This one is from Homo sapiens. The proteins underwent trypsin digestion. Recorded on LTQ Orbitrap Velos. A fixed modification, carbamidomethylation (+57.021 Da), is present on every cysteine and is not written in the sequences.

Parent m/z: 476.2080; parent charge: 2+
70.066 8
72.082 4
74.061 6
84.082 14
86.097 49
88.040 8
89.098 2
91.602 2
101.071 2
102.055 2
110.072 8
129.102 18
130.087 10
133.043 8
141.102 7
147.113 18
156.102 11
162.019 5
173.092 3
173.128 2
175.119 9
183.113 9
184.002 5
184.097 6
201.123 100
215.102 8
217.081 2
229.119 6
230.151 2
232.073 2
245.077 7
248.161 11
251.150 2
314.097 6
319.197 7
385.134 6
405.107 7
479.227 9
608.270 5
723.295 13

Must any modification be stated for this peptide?
No, there is none to report.

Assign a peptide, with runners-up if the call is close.
DLDECATK
Confidence: near certain

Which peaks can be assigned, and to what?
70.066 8 n/a
72.082 4 n/a
74.061 6 imm T
84.082 14 imm K-NH3
86.097 49 imm L/I
88.040 8 a1
89.098 2 n/a
91.602 2 n/a
101.071 2 n/a
102.055 2 imm E
110.072 8 n/a
129.102 18 y1-H2O
130.087 10 y1-NH3
133.043 8 imm C(cam)
141.102 7 n/a
147.113 18 y1
156.102 11 n/a
162.019 5 n/a
173.092 3 internal AT
173.128 2 n/a
175.119 9 n/a
183.113 9 n/a
184.002 5 n/a
184.097 6 n/a
201.123 100 a2
215.102 8 n/a
217.081 2 internal DE-CO
229.119 6 b2
230.151 2 y2-H2O
232.073 2 internal CA
245.077 7 internal DE
248.161 11 y2
251.150 2 n/a
314.097 6 n/a
319.197 7 y3
385.134 6 n/a
405.107 7 internal DEC
479.227 9 y4
608.270 5 y5
723.295 13 y6